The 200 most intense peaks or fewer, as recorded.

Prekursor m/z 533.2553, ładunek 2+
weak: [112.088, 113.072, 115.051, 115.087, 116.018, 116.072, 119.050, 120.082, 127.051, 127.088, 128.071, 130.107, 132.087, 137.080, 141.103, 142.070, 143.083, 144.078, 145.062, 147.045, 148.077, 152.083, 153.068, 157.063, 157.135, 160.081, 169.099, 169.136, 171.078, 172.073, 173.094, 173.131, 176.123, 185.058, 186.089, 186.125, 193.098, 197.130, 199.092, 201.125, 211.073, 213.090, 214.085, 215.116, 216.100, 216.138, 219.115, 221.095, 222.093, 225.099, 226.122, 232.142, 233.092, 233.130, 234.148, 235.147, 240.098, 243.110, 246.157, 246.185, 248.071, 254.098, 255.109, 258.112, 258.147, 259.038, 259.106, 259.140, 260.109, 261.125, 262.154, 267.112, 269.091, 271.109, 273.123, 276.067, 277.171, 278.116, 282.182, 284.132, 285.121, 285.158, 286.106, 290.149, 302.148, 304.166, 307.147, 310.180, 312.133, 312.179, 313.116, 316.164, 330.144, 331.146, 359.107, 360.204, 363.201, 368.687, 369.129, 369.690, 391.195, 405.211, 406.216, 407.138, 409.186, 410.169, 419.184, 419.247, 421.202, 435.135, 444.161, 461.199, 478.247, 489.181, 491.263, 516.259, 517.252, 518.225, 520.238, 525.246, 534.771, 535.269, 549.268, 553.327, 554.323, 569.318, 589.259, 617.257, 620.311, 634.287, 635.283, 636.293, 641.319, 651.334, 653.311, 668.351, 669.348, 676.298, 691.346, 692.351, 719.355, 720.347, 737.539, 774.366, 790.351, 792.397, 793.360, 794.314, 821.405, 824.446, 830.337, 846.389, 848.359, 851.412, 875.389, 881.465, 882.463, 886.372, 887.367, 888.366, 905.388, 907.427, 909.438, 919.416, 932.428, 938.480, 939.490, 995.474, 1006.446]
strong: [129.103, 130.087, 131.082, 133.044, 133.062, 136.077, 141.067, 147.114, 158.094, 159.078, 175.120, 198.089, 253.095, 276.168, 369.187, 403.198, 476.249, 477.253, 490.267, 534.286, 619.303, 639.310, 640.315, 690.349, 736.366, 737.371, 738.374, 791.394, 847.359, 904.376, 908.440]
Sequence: ASGNPYAETR - 99%
Formula: C44H68N14O17 | Mass error: +6.9 ppm | Matched intensity: 28% | Cleavages seen: 8 of 9 | Protein match: Succinate--CoA ligase [ADP/GDP-forming] subunit alpha, mitochondrial (101739881, A0A8R2HNR7) | Protein positions: 23-32 | Species: Bombyx mori | Observed mass: 1064.496 Da | Stretches of unproven order: A1-S2
Assignments: 175.120 (y1) | 276.168 (y2) | 405.211 (y3) | 476.249 (y4) | 639.310 (y5) | 736.366 (y6) | 368.687 (y6²⁺) | 907.427 (y8) | 159.078 (b2) | 216.100 (b3) | 330.144 (b4) | 790.351 (b8) | 158.094 (y1-NH3) | 259.140 (y2-NH3) | 141.067 (b2-H2O) | 198.089 (b3-H2O) | 312.133 (b4-H2O) | 313.116 (b4-NH3) | 409.186 (b5-H2O) | 410.169 (b5-NH3) | 131.082 (a2) | 302.148 (a4) | 259.106 (int. SGN) | 112.088 (immonium R-NH3) | 136.077 (immonium Y) | 132.087 (a2 13C) | 137.080 (immonium Y 13C) | 142.070 (b2-H2O 13C) | 160.081 (b2 13C) | 176.123 (y1 13C) | 199.092 (b3-H2O 13C) | 260.109 (int. SGN 13C) | 277.171 (y2 13C) | 331.146 (b4 13C) | 406.216 (y3 13C) | 477.253 (y4 13C)

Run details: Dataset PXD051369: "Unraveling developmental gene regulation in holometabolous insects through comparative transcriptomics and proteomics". The origin of the sample is Bombyx mori. Sample conditions: material: whole animal; time: egg, freshly laid (white); stage: egg. For digestion, trypsin was used. Run on Orbitrap Exploris 480, fragmented with HCD.